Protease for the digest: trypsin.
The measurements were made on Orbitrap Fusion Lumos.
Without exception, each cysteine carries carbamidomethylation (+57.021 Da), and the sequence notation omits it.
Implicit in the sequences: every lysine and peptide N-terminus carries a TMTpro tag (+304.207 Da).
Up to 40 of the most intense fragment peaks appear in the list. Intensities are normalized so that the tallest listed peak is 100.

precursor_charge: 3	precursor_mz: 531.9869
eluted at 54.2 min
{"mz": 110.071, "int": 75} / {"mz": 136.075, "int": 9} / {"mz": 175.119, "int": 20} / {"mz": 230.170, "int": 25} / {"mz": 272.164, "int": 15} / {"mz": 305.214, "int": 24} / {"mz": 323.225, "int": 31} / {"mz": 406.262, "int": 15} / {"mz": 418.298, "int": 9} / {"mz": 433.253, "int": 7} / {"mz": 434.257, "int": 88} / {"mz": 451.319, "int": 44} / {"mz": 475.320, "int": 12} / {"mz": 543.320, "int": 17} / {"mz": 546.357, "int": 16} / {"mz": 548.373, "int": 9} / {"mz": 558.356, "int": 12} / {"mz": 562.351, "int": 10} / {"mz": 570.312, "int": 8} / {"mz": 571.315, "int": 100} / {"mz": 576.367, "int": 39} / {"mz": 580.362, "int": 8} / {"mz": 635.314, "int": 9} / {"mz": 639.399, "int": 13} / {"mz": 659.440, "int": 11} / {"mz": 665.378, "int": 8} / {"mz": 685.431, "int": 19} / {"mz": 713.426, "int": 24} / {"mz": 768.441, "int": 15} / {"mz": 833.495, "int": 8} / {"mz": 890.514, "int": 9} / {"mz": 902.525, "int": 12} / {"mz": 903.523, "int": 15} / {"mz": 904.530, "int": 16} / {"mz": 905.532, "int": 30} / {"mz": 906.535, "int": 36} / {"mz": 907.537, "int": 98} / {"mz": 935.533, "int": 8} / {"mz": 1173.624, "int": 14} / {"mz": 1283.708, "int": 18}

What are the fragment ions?
451.319 -> y1 | 639.399 -> y3 | 768.441 -> y4 | 418.298 -> b1 | 475.320 -> b2 | 576.367 -> b3 | 713.426 -> b4 | 558.356 -> b3-H2O | 548.373 -> a3 | 685.431 -> a4 | 110.071 -> imm H | 305.214 -> cleaved tag

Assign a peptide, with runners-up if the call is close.
IGTHLESTK
Probability: 0.99

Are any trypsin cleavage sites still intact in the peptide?
No missed sites.

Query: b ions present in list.
b1, b2, b3 and b4.

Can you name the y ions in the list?
y1, y3 and y4.